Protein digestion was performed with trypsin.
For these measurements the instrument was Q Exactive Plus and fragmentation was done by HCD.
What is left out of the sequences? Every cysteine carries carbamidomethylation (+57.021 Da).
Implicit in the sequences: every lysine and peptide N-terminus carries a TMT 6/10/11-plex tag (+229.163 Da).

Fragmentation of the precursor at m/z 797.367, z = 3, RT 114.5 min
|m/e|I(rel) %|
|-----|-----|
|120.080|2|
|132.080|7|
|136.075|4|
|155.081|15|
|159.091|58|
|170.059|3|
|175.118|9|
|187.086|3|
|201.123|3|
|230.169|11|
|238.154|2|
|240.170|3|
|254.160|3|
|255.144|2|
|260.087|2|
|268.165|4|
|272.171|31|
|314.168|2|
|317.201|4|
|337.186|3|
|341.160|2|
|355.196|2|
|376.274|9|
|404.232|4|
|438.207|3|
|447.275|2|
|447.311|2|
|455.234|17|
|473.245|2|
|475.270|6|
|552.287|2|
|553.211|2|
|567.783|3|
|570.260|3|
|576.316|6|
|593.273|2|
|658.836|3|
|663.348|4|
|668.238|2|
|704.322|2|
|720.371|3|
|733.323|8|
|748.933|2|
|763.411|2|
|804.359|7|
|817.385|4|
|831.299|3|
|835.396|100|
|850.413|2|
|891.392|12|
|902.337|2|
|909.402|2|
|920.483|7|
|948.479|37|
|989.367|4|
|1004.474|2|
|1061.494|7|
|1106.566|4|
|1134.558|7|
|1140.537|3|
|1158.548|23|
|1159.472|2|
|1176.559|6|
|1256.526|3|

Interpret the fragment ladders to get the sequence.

The neutral mass is 2389.079 Da for the 3+ precursor at m/z 797.367.

The y ladder begins at 19.018 (water plus a proton) and is read from the C-terminus:
y1 175.118: +156.100 = R
y2 272.171: +97.053 = P
y? 553.211: +281.040 = an unassigned stretch
y? 668.238: +115.027 = D
y? 831.299: +163.061 = Y
y? 902.337: +71.038 = A
y? 989.367: +87.030 = S
y? 1159.472: +170.105 = maybe A + V, or G + L/I; order not shown
y? 1256.526: +97.054 = P
Spacing between the final y ion and MH+: 1133.56 = an unassigned stretch

b series, N-terminal residue first, counted from a proton (1.007):
b1 317.201: +316.194 = S with the terminal +229.16
b2 404.232: +87.031 = S
b3 475.270: +71.038 = A
b4 576.316: +101.046 = T
b5 663.348: +87.032 = S
b6 720.371: +57.023 = G
b7 835.396: +115.025 = D
b8 948.479: +113.083 = L/I
b9 1134.558: +186.079 = W

Result: SSATSGDLWP{170.105}SAYD{281.040}PR, incomplete where a mass is shown. Mass does not tell L from I, so L stands for either.

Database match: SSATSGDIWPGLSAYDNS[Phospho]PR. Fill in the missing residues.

170.105 Da is GL, whose residues add up to 170.106.
281.040 Da is NS[Phospho], whose residues add up to 281.041.
The whole peptide comes to 2389.079 Da, against 2389.079 measured.

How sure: 99%
Peak annotations:
  175.118 y1
  272.171 y2
  553.211 y4
  668.238 y5
  831.299 y6
  902.337 y7
  989.367 y8
  1159.472 y10
  1256.526 y11
  317.201 b1
  404.232 b2
  475.270 b3
  576.316 b4
  663.348 b5
  720.371 b6
  835.396 b7
  948.479 b8
  1134.558 b9
  254.160 y2-18
  255.144 y2-17
  455.234 y4-98
  570.260 y5-98
  733.323 y6-98
  804.359 y7-98
  891.392 y8-98
  1004.474 y9-98
  1061.494 y10-98
  1158.548 y11-98
  817.385 b7-18
  447.275 a3
  920.483 a8
  1106.566 a9
  155.081 int(PG)
  201.123 int(LS)
  260.087 int(SGD)
  268.165 int(PGL)
  341.160 int(WPG)
  355.196 int(PGLS)
  136.075 immonium Y
  159.091 immonium W
  230.169 cleaved tag